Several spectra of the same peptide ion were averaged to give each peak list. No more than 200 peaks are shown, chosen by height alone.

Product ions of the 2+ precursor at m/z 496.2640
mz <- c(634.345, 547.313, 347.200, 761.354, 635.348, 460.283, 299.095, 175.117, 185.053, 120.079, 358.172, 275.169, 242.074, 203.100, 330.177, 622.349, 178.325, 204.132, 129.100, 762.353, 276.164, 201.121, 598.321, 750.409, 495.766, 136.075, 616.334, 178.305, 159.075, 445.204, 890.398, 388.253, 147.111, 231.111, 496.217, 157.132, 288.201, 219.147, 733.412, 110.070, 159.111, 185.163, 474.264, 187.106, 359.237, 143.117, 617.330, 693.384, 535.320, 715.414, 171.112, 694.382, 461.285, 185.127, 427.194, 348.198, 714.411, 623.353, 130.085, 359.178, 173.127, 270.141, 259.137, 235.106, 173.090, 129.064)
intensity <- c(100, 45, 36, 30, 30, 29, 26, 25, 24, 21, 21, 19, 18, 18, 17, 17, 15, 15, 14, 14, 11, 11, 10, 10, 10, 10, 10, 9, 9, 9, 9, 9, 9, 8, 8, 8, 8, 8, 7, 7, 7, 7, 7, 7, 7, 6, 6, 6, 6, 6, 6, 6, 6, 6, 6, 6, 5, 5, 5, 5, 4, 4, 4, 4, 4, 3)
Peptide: E(-18.01)FVSSLATR (0.99)
Elemental formula: C44H70N12O14
Matched intensity: 52%
Protein match: Probable ATP-binding protein YbiT (ybiT, P0A9U3)
Position in protein: 496-504
Ions assigned: 120.079 -> imm(F); 157.132 -> internal-LA-28; 159.111 -> internal-VS-28; 173.090 -> internal-AT; 173.127 -> internal-SL-28; 175.117 -> y1; 185.127 -> internal-LA; 187.106 -> internal-VS; 201.121 -> internal-SL; 231.111 -> a2; 259.137 -> y2-17; 276.164 -> y2; 330.177 -> a3; 347.200 -> y3; 348.198 -> y3 M+1; 358.172 -> b3; 359.178 -> b3 M+1; 427.194 -> b4-18; 445.204 -> b4; 460.283 -> y4; 461.285 -> y4 M+1; 547.313 -> y5; 616.334 -> y6-18; 617.330 -> y6-18 M+1; 634.345 -> y6; 635.348 -> y6 M+1; 733.412 -> y7

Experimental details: The biological source of the sample is Escherichia coli. The spectra were recorded with HCD fragmentation.